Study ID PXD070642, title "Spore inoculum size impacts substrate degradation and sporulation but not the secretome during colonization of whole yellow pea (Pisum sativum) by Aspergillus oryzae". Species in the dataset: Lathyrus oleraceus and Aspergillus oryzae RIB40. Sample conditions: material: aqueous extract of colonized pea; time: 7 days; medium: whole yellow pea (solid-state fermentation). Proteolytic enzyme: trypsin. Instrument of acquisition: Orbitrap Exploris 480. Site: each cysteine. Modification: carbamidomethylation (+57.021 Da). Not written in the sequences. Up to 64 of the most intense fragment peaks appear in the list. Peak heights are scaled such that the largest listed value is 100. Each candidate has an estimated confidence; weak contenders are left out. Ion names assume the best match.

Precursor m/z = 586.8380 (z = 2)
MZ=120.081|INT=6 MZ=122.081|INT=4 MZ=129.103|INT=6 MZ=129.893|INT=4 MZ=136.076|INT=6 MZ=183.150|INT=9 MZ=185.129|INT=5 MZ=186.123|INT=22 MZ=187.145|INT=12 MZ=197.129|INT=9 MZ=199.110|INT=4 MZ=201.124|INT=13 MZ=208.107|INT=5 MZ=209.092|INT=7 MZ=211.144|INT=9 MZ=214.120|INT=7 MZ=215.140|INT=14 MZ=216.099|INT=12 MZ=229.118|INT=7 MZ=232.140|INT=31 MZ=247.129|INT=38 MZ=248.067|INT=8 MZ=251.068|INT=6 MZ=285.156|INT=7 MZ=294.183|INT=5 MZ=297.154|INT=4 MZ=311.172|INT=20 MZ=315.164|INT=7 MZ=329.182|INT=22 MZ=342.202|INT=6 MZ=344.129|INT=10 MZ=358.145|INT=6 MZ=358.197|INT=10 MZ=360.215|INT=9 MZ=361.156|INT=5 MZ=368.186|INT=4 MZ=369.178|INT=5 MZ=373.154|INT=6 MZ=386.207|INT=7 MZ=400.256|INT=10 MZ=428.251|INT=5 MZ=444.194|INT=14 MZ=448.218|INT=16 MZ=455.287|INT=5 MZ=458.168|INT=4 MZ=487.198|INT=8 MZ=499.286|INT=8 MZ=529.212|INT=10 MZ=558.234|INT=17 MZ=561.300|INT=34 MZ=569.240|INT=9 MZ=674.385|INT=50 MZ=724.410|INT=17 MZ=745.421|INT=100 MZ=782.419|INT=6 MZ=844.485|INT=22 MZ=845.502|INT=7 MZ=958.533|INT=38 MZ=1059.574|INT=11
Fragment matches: y2+ (232.140), y4+ (448.218), y5+ (561.300), y6+ (674.385), y7+ (745.421), y8+ (844.485), y9+ (958.533), y10+ (1059.574), b2+ (215.140), b3+ (329.182), b4+ (428.251), b5+ (499.286), b2-H2O+ (197.129), b3-H2O+ (311.172), a2+ (187.145), a4+ (400.256), internal-AL (185.129), internal-NV-CO (186.123), internal-NV (214.120), internal-TN (216.099), internal-NVA (285.156), internal-TNV-H2O (297.154), internal-TNV (315.164), internal-TNVA (386.207)
Shortlist: {"LTNVALITDGR": "99%"}
Modified residues: none; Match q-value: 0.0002; Stretches of unproven order: T8-D9, G10-R11